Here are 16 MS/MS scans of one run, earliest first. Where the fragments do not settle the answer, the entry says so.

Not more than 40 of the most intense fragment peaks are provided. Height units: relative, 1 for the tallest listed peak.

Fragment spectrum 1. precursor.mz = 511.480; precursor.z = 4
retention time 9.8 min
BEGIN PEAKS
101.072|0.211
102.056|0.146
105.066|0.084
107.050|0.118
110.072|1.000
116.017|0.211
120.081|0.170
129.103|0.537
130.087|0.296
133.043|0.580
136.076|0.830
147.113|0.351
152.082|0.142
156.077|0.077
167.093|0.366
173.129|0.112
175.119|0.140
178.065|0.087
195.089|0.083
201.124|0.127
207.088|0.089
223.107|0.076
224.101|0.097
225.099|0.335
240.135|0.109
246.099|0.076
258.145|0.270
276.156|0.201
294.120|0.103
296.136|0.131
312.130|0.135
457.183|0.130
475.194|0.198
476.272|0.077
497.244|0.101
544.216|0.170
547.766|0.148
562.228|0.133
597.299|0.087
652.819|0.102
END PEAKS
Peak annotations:
| m/z | ion |
|---|---|
| 147.113 | y1 |
| 276.156 | y2 |
| 476.272 | y4 |
| 497.244 | y8^2 |
| 547.766 | y9^2 |
| 597.299 | y10^2 |
| 225.099 | b2 |
| 312.130 | b3 |
| 475.194 | b4 |
| 562.228 | b5 |
| 129.103 | y1-H2O |
| 130.087 | y1-NH3 |
| 258.145 | y2-H2O |
| 652.819 | y11-NH3^2 |
| 207.088 | b2-H2O |
| 294.120 | b3-H2O |
| 457.183 | b4-H2O |
| 544.216 | b5-H2O |
| 167.093 | internal GH-CO |
| 173.129 | internal VT-CO |
| 195.089 | internal GH |
| 201.124 | internal VT |
| 296.136 | internal TH[Carbamidomethyl] |
| 101.072 | immonium Q |
| 102.056 | immonium E |
| 110.072 | immonium H |
| 133.043 | immonium C(cam) |
| 136.076 | immonium Y |
Sequence: HSSYSC[Carbamidomethyl]QVTH[Carbamidomethyl]EGHTVEK
Probability correct: 30%
Close rivals: HSSYSC[Carbamidomethyl]QVTHEGH[Carbamidomethyl]TVEK [30%]; HSSYSC[Carbamidomethyl]QVTHE[Carbamidomethyl]GHTVEK [15%]
Same sequence; the site is what is uncertain.

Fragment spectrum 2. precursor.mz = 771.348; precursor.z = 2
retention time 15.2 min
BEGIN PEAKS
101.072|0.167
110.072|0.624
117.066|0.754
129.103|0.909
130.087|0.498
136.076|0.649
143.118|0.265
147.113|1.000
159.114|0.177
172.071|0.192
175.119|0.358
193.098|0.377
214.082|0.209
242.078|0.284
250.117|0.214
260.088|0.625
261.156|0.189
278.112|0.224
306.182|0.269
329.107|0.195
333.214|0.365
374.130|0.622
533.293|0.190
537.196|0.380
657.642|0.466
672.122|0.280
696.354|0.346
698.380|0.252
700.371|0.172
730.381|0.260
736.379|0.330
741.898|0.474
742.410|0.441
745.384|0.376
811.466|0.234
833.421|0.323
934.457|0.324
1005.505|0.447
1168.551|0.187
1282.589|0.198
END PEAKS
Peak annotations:
| m/z | ion |
|---|---|
| 147.113 | y1 |
| 333.214 | y3 |
| 533.293 | y5 |
| 696.354 | y6 |
| 833.421 | y7 |
| 934.457 | y8 |
| 1005.505 | y9 |
| 1168.551 | y10 |
| 1282.589 | y11 |
| 260.088 | b2 |
| 374.130 | b3 |
| 537.196 | b4 |
| 129.103 | y1-H2O |
| 130.087 | y1-NH3 |
| 242.078 | b2-H2O |
| 117.066 | a1 |
| 250.117 | internal NY-CO |
| 278.112 | internal NY |
| 110.072 | immonium H |
| 136.076 | immonium Y |
Sequence: [Carbamidomethyl]-SDNYATHYAESVK
Probability correct: 70%

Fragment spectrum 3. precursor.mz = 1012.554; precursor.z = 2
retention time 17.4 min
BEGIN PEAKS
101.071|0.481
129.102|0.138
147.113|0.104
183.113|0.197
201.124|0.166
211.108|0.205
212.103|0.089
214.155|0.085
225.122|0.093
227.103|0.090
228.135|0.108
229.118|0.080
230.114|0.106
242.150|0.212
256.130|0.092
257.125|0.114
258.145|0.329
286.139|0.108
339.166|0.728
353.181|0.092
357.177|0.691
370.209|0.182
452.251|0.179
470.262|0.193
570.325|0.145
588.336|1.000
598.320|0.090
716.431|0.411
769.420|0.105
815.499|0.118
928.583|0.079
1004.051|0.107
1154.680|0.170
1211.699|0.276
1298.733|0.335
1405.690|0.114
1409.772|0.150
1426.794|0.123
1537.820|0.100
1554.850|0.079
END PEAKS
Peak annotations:
| m/z | ion |
|---|---|
| 147.113 | y1 |
| 588.336 | y6 |
| 716.431 | y7 |
| 815.499 | y8 |
| 928.583 | y9 |
| 1154.680 | y11 |
| 1211.699 | y12 |
| 1298.733 | y13 |
| 1426.794 | y14 |
| 1554.850 | y15 |
| 229.118 | b2 |
| 357.177 | b3 |
| 470.262 | b4 |
| 598.320 | b5 |
| 129.102 | y1-H2O |
| 570.325 | y6-H2O |
| 1409.772 | y14-NH3 |
| 1537.820 | y15-NH3 |
| 769.420 | y15-NH3^2 |
| 211.108 | b2-H2O |
| 339.166 | b3-H2O |
| 452.251 | b4-H2O |
| 201.124 | a2 |
| 1004.051 | precursor-NH3^2 |
| 214.155 | internal QL-CO |
| 227.103 | internal PE |
| 228.135 | internal VQ |
| 242.150 | internal QL |
| 256.130 | internal PGT |
| 257.125 | internal QQ |
| 370.209 | internal QLQ |
| 101.071 | immonium Q |
Sequence: EVQLQQSGPELVKPGTSVK
Probability correct: 75%

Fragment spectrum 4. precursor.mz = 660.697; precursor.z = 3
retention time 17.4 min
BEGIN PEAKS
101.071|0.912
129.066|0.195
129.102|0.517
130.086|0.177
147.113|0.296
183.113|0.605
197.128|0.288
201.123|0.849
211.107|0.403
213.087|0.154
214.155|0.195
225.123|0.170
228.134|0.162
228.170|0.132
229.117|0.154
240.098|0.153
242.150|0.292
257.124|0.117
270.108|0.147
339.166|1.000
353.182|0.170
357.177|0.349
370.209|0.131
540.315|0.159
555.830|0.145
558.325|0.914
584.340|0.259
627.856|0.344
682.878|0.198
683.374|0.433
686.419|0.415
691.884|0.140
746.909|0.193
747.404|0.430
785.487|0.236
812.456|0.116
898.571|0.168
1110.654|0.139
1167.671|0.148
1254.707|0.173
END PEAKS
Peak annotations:
| m/z | ion |
|---|---|
| 147.113 | y1 |
| 558.325 | y6 |
| 686.419 | y7 |
| 785.487 | y8 |
| 898.571 | y9 |
| 1110.654 | y11 |
| 555.830 | y11^2 |
| 1167.671 | y12 |
| 584.340 | y12^2 |
| 1254.707 | y13 |
| 627.856 | y13^2 |
| 691.884 | y14^2 |
| 812.456 | y16^2 |
| 229.117 | b2 |
| 357.177 | b3 |
| 129.102 | y1-H2O |
| 130.086 | y1-NH3 |
| 228.170 | y2-H2O |
| 540.315 | y6-H2O |
| 682.878 | y14-H2O^2 |
| 683.374 | y14-NH3^2 |
| 746.909 | y15-H2O^2 |
| 747.404 | y15-NH3^2 |
| 211.107 | b2-H2O |
| 339.166 | b3-H2O |
| 201.123 | a2 |
| 129.066 | internal GA |
| 213.087 | internal PD |
| 214.155 | internal QL-CO |
| 228.134 | internal VQ |
| 242.150 | internal QL |
| 257.124 | internal QQ |
| 270.108 | internal GPD |
| 370.209 | internal QLQ |
| 101.071 | immonium Q |
Sequence: EVQLQQSGPDLVKPGASVK
Probability correct: 75%

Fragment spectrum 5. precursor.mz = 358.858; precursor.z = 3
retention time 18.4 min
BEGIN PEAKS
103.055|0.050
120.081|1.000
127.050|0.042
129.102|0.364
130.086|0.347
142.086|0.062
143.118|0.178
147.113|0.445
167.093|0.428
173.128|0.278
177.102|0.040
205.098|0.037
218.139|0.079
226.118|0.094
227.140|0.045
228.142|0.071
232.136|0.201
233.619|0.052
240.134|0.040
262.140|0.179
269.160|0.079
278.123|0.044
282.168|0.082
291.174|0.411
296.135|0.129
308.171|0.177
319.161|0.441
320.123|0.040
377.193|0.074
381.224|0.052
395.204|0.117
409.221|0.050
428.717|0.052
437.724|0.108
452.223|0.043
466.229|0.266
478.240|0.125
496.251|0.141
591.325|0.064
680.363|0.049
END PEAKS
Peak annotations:
| m/z | ion |
|---|---|
| 147.113 | y1 |
| 262.140 | y2 |
| 319.161 | y3 |
| 466.229 | y4 |
| 233.619 | y4^2 |
| 680.363 | y6 |
| 437.724 | y7^2 |
| 395.204 | b3 |
| 496.251 | b4 |
| 129.102 | y1-H2O |
| 130.086 | y1-NH3 |
| 428.717 | y7-H2O^2 |
| 377.193 | b3-H2O |
| 478.240 | b4-H2O |
| 591.325 | b5-H2O |
| 173.128 | a2 |
| 177.102 | internal FG-CO |
| 205.098 | internal FG |
| 278.123 | internal H[Carbamidomethyl]T-H2O |
| 296.135 | internal H[Carbamidomethyl]T |
| 308.171 | internal LH[Carbamidomethyl] |
| 320.123 | internal FGD |
| 409.221 | internal LH[Carbamidomethyl]T |
| 120.081 | immonium F |
Sequence: SLH[Carbamidomethyl]TLFGDK
Probability correct: 45%
Close rivals: [Carbamidomethyl]-SLHTLFGDK [30%]
Same sequence; the site is what is uncertain.

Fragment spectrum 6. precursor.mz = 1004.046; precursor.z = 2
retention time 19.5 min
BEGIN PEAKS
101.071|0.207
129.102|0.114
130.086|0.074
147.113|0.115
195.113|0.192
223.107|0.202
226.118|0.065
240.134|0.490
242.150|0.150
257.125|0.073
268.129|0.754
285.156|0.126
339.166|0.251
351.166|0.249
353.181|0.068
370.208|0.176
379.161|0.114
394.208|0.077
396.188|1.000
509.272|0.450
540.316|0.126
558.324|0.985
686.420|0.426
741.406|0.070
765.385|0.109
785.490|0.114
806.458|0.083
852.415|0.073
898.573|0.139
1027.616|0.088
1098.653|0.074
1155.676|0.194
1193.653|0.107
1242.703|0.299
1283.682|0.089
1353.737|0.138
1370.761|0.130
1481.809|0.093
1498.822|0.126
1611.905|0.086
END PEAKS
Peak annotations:
| m/z | ion |
|---|---|
| 147.113 | y1 |
| 558.324 | y6 |
| 686.420 | y7 |
| 785.490 | y8 |
| 898.573 | y9 |
| 1027.616 | y10 |
| 1098.653 | y11 |
| 129.102 | y1-H2O |
| 130.086 | y1-NH3 |
| 540.316 | y6-H2O |
| 339.166 | b3-NH3 |
| 101.071 | a1 |
| 226.118 | internal PGA |
| 370.208 | internal QLQ |
Sequence: QVQLQQSD[Dehydrated]AELVKPGASVK
Probability correct: 30%
Close rivals: QVQLQQS[Dehydrated]DAELVKPGASVK [10%]
Same sequence; the site is what is uncertain.

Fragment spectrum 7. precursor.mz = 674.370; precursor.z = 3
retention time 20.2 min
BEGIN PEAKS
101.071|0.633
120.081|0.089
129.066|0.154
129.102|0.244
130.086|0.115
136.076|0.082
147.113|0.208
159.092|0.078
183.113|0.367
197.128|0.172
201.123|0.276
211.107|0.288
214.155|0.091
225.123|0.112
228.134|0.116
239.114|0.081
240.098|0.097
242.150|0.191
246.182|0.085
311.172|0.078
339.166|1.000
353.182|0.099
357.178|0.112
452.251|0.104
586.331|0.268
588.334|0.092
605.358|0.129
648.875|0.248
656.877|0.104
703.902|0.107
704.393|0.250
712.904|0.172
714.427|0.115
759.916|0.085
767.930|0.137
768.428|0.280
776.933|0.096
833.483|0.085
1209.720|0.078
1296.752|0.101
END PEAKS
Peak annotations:
| m/z | ion |
|---|---|
| 147.113 | y1 |
| 246.182 | y2 |
| 586.331 | y6 |
| 714.427 | y7 |
| 1209.720 | y12 |
| 605.358 | y12^2 |
| 1296.752 | y13 |
| 648.875 | y13^2 |
| 712.904 | y14^2 |
| 776.933 | y15^2 |
| 833.483 | y16^2 |
| 228.134 | b2 |
| 130.086 | y1-NH3 |
| 703.902 | y14-H2O^2 |
| 704.393 | y14-NH3^2 |
| 767.930 | y15-H2O^2 |
| 768.428 | y15-NH3^2 |
| 211.107 | b2-NH3 |
| 339.166 | b3-NH3 |
| 452.251 | b4-NH3 |
| 101.071 | a1 |
Sequence: QVQLQQSGPELVKPGAS[Formyl]VK
Probability correct: 35%

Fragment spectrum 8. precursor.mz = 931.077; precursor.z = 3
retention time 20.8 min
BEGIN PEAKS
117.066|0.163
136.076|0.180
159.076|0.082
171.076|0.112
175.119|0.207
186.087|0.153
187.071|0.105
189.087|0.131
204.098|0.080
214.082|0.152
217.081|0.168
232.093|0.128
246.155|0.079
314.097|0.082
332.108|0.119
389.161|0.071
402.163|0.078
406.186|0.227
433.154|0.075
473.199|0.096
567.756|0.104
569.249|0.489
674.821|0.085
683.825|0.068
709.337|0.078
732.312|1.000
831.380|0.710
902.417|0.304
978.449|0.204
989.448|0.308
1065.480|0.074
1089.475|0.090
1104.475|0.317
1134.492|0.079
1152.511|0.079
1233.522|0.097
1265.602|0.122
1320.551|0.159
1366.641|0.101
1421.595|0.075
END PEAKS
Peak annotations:
| m/z | ion |
|---|---|
| 175.119 | y1 |
| 246.155 | y2 |
| 406.186 | y3 |
| 569.249 | y4 |
| 732.312 | y5 |
| 189.087 | b2 |
| 389.161 | y3-NH3 |
| 171.076 | b2-H2O |
| 136.076 | immonium Y |
Sequence: STSTAYM[Oxidation]ELSSLRPEDTATYYC[Carbamidomethyl]AR picked at isotope +2
Probability correct: 85%
Elemental formula: C117H181N31O44S2
Explained intensity: 35%
Cleavages seen: 6 of 23
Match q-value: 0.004
Stretches of unproven order: S1-T2, S3-T19

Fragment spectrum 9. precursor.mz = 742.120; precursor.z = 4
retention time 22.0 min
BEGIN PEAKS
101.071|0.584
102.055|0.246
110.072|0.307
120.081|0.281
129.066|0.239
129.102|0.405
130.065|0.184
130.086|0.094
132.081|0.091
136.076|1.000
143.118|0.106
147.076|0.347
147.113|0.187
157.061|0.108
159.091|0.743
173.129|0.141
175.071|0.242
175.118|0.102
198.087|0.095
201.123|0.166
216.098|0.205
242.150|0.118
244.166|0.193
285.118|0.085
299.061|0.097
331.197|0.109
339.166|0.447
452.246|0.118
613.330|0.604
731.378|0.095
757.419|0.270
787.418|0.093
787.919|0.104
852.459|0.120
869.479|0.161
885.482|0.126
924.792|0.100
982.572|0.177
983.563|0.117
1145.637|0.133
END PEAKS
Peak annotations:
| m/z | ion |
|---|---|
| 147.113 | y1 |
| 244.166 | y2 |
| 331.197 | y3 |
| 613.330 | y6 |
| 869.479 | y8 |
| 982.572 | y9 |
| 1145.637 | y10 |
| 787.418 | y13^2 |
| 175.071 | b2 |
| 129.102 | y1-H2O |
| 130.086 | y1-NH3 |
| 852.459 | y8-NH3 |
| 157.061 | b2-H2O |
| 285.118 | b3-H2O |
| 147.076 | a2 |
| 173.129 | internal SI-CO |
| 198.087 | internal SQ-H2O |
| 201.123 | internal SI |
| 216.098 | internal SQ |
| 242.150 | internal LQ |
| 101.071 | immonium Q |
| 102.055 | immonium E |
| 110.072 | immonium H |
| 136.076 | immonium Y |
| 159.091 | immonium W |
| 787.919 | y13^2 13C |
Sequence: SSQSIVHTN[Deamidated]GNTYLEWYLQKPGQSPK picked at isotope +2
Probability correct: 75%
Close rivals: SSQSIVHTNGN[Deamidated]TYLEWYLQKPGQSPK picked at isotope +2 [15%]

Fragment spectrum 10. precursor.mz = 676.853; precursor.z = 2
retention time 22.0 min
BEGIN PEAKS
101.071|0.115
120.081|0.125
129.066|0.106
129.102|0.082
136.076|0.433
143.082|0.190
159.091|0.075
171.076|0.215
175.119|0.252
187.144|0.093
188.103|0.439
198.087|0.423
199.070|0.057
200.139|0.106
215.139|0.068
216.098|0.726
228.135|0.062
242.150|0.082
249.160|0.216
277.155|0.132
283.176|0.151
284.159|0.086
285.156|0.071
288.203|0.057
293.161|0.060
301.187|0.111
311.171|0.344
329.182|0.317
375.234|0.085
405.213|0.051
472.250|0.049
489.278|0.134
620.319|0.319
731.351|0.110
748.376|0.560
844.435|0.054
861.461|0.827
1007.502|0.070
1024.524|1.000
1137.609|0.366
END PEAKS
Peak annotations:
| m/z | ion |
|---|---|
| 175.119 | y1 |
| 861.461 | y7 |
| 1024.524 | y8 |
| 1137.609 | y9 |
| 216.098 | b2 |
| 329.182 | b3 |
| 844.435 | y7-NH3 |
| 1007.502 | y8-NH3 |
| 198.087 | b2-H2O |
| 199.070 | b2-NH3 |
| 311.171 | b3-H2O |
| 188.103 | a2 |
| 301.187 | a3 |
| 187.144 | internal TL-CO |
| 215.139 | internal TL |
| 249.160 | internal LY-CO |
| 277.155 | internal LY |
| 101.071 | immonium Q |
| 136.076 | immonium Y |
Sequence: NTLYPQM[Oxidation]SKVR
Probability correct: 40%

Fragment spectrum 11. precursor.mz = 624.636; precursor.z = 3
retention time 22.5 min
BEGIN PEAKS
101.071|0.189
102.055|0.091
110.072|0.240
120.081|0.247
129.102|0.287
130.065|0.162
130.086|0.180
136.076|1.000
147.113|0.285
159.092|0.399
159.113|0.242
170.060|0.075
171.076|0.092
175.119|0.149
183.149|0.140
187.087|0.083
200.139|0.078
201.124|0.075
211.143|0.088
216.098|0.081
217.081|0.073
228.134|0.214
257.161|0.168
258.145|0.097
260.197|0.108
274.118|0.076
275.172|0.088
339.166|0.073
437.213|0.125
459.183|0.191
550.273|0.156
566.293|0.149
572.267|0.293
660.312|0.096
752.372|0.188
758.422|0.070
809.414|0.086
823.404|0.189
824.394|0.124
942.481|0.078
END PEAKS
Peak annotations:
| m/z | ion |
|---|---|
| 147.113 | y1 |
| 275.172 | y2 |
| 566.293 | y4 |
| 752.372 | y5 |
| 823.404 | y6 |
| 216.098 | b2 |
| 459.183 | b4 |
| 572.267 | b5 |
| 129.102 | y1-H2O |
| 130.086 | y1-NH3 |
| 257.161 | y2-H2O |
| 258.145 | y2-NH3 |
| 101.071 | a1 |
| 200.139 | internal NI-CO |
| 217.081 | internal SE |
| 228.134 | internal NI |
| 102.055 | immonium E |
| 136.076 | immonium Y |
| 159.092 | immonium W |
Sequence: [Carbamidomethyl]-ASENIYSNLAWYQQK
Probability correct: 70%

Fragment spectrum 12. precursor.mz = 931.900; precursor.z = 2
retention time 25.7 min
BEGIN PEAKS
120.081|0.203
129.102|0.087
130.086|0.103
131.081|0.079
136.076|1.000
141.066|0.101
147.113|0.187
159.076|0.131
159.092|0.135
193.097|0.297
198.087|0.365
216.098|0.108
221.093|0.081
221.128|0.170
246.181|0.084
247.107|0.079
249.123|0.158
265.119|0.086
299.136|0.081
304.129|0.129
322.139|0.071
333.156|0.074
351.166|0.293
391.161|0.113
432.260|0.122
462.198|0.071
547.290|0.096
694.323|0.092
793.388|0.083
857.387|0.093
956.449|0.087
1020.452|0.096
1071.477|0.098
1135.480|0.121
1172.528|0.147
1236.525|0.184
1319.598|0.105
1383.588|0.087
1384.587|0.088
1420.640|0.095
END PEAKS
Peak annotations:
| m/z | ion |
|---|---|
| 147.113 | y1 |
| 246.181 | y2 |
| 432.260 | y3 |
| 547.290 | y4 |
| 694.323 | y5 |
| 857.387 | y6 |
| 1020.452 | y7 |
| 1135.480 | y8 |
| 1236.525 | y9 |
| 1383.588 | y10 |
| 159.076 | b2 |
| 216.098 | b3 |
| 129.102 | y1-H2O |
| 130.086 | y1-NH3 |
| 793.388 | y6-CH4SO |
| 956.449 | y7-CH4SO |
| 1071.477 | y8-CH4SO |
| 1172.528 | y9-CH4SO |
| 1319.598 | y10-CH4SO |
| 1420.640 | y11-CH4SO |
| 141.066 | b2-H2O |
| 198.087 | b3-H2O |
| 462.198 | b5-H2O |
| 131.081 | a2 |
| 193.097 | internal GY-CO |
| 221.093 | internal GY |
| 221.128 | internal TF-CO |
| 247.107 | internal YT-H2O |
| 249.123 | internal TF |
| 265.119 | internal YT |
| 304.129 | internal GYT-H2O |
| 322.139 | internal GYT |
| 120.081 | immonium F |
| 136.076 | immonium Y |
| 159.092 | immonium W |
| 1384.587 | y10 13C |
Sequence: ASGYTFTDYYM[Oxidation]N[Deamidated]WVK
Probability correct: 99%
Elemental formula: C87H115N17O27S
Explained intensity: 90%
Cleavages seen: 12 of 14
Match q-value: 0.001
Stretches of unproven order: A1-S2, Y4-T5

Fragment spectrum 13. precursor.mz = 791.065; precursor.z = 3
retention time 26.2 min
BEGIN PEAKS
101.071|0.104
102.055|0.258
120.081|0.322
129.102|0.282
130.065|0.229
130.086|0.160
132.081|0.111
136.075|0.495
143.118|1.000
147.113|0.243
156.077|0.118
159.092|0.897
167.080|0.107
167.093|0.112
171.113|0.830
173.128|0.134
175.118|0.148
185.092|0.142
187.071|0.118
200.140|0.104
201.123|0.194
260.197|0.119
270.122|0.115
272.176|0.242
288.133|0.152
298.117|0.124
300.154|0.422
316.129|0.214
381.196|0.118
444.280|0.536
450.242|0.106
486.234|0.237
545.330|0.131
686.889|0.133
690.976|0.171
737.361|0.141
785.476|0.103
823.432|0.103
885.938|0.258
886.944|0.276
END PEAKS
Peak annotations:
| m/z | ion |
|---|---|
| 147.113 | y1 |
| 260.197 | y2 |
| 886.944 | y16^2 |
| 171.113 | b2 |
| 300.154 | b3 |
| 486.234 | b4 |
| 129.102 | y1-H2O |
| 130.086 | y1-NH3 |
| 201.123 | y4-NH3^2 |
| 143.118 | a2 |
| 288.133 | internal EW-CO |
| 298.117 | internal EW-H2O |
| 316.129 | internal EW |
| 102.055 | immonium E |
| 136.075 | immonium Y |
| 159.092 | immonium W |
Sequence: GLEWLVVIW[Dioxidation]SDGSTTYNSALK
Probability correct: 30%

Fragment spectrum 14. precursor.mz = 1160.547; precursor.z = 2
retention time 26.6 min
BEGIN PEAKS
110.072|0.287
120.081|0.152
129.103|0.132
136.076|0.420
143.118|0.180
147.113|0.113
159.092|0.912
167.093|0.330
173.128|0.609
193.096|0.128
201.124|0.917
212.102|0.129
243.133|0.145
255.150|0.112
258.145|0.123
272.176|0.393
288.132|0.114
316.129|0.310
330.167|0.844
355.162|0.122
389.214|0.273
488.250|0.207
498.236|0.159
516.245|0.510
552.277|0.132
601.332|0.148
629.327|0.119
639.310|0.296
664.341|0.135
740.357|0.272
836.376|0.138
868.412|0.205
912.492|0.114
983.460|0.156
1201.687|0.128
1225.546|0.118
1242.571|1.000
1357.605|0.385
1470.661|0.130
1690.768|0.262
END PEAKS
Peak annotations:
| m/z | ion |
|---|---|
| 147.113 | y1 |
| 389.214 | y3 |
| 552.277 | y4 |
| 868.412 | y8 |
| 1242.571 | y11 |
| 1357.605 | y12 |
| 1690.768 | y15 |
| 201.124 | b2 |
| 330.167 | b3 |
| 516.245 | b4 |
| 629.327 | b5 |
| 129.103 | y1-H2O |
| 258.145 | y2-NH3 |
| 1225.546 | y11-NH3 |
| 498.236 | b4-H2O |
| 173.128 | a2 |
| 488.250 | a4 |
| 601.332 | a5 |
| 243.133 | internal LE |
| 288.132 | internal EW-CO |
| 316.129 | internal EW |
| 136.076 | immonium Y |
| 159.092 | immonium W |
Sequence: SLEWIGYIDPYNGGTTYNQK picked at isotope +1
Probability correct: 99%
Elemental formula: C106H151N25O34
Explained intensity: 72%
Cleavages seen: 10 of 19
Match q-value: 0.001
Stretches of unproven order: S1-L2, G6-I8, P10-N12, G13-T16, N18-Q19

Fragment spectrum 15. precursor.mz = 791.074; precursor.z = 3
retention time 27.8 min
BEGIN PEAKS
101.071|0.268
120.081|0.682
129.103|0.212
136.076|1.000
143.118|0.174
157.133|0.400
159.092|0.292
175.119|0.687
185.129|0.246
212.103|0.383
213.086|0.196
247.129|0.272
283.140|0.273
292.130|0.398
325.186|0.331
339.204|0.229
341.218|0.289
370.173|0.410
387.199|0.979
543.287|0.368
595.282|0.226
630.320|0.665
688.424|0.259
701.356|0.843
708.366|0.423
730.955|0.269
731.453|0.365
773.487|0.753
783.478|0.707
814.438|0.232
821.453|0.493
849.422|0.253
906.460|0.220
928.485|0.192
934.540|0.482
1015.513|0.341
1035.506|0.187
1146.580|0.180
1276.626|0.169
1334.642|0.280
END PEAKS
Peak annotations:
| m/z | ion |
|---|---|
| 175.119 | y1 |
| 387.199 | y3 |
| 543.287 | y5 |
| 630.320 | y6 |
| 701.356 | y7 |
| 814.438 | y8 |
| 928.485 | y9 |
| 1015.513 | y10 |
| 283.140 | b3 |
| 370.173 | b4 |
| 595.282 | b6 |
| 708.366 | b7 |
| 821.453 | b8 |
| 934.540 | b9 |
| 157.133 | internal LA-CO |
| 185.129 | internal LA |
| 213.086 | internal PD |
| 292.130 | internal YQ |
| 339.204 | internal PQL |
| 101.071 | immonium Q |
| 136.076 | immonium Y |
Sequence: PGQSPQLLIYQMSNLASGVPDR
Probability correct: 50%
Close rivals: PGQSPQLLLYQMSNLASGVPDR [50%]
These differ only by I and L, which have the same mass.

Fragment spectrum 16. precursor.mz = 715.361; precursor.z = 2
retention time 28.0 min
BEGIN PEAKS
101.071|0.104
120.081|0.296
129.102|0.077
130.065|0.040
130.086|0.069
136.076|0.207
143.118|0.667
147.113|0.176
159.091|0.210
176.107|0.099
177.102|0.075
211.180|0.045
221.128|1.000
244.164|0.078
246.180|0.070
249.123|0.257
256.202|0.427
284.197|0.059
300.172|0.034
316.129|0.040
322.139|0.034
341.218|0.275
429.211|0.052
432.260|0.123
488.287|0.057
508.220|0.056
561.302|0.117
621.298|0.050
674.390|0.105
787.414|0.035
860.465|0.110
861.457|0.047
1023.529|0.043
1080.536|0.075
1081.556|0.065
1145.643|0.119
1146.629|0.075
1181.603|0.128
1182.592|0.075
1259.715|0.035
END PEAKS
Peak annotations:
| m/z | ion |
|---|---|
| 147.113 | y1 |
| 246.180 | y2 |
| 432.260 | y3 |
| 561.302 | y4 |
| 674.390 | y5 |
| 860.465 | y6 |
| 1023.529 | y7 |
| 1181.603 | y9 |
| 249.123 | b2 |
| 129.102 | y1-H2O |
| 130.086 | y1-NH3 |
| 221.128 | a2 |
| 300.172 | internal WI |
| 316.129 | internal EW |
| 322.139 | internal TGY |
| 429.211 | internal WIE |
| 508.220 | internal TGYW |
| 120.081 | immonium F |
| 136.076 | immonium Y |
| 159.091 | immonium W |
Sequence: TFTGYWIEWVK
Probability correct: 99%
Elemental formula: C72H96N14O17
Explained intensity: 56%
Cleavages seen: 8 of 10
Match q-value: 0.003
Stretches of unproven order: T1-F2, T3-G4

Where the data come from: enzyme=trypsin. For these measurements the instrument was Q Exactive HF and fragmentation was done by HCD.